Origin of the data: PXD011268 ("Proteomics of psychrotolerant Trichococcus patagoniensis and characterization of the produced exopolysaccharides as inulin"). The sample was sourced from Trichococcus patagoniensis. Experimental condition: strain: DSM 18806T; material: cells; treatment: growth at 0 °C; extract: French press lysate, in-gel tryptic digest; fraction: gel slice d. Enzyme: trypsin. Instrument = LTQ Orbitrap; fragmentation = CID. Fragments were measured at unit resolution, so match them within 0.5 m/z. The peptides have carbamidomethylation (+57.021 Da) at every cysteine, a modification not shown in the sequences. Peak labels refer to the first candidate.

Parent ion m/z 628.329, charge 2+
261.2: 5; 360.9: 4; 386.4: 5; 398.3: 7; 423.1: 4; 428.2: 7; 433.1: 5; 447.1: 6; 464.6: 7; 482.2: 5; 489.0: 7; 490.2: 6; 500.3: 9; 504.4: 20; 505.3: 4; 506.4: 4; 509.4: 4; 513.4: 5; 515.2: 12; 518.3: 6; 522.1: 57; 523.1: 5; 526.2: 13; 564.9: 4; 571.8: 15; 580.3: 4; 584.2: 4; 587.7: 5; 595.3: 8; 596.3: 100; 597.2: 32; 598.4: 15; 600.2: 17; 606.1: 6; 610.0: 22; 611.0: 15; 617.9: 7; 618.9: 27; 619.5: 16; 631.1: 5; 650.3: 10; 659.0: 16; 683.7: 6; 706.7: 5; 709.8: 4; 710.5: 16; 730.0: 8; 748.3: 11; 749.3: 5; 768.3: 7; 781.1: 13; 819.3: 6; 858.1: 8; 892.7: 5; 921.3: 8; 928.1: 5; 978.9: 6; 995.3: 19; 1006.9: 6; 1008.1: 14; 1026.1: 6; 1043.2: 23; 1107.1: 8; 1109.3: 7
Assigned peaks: 526.2 [y4]; 781.1 [y7]; 928.1 [y8]; 464.6 [y8++]; 1043.2 [y9]; 522.1 [y9++]; 571.8 [y10++]; 659.0 [b6]; 730.0 [b7]; 858.1 [b8]; 995.3 [b9]; 1109.3 [b10]; 447.1 [a4]; 631.1 [a6]; 618.9 [prec-H2O++]
Leading candidate: IVDM[Oxidation]AIAQHNK
How sure: secure, 99%
Also possible: none
Modified residues: oxidation on M4 | Elemental formula: C53H90N16O17S | Monoisotopic mass: 1254.6391 Da | Bond coverage: 9 of 10 | Source protein: Lipid II isoglutaminyl synthase (glutamine-hydrolyzing) subunit GatD (gatD, A0A2T5IN61) | Order taken from the database: A5-I6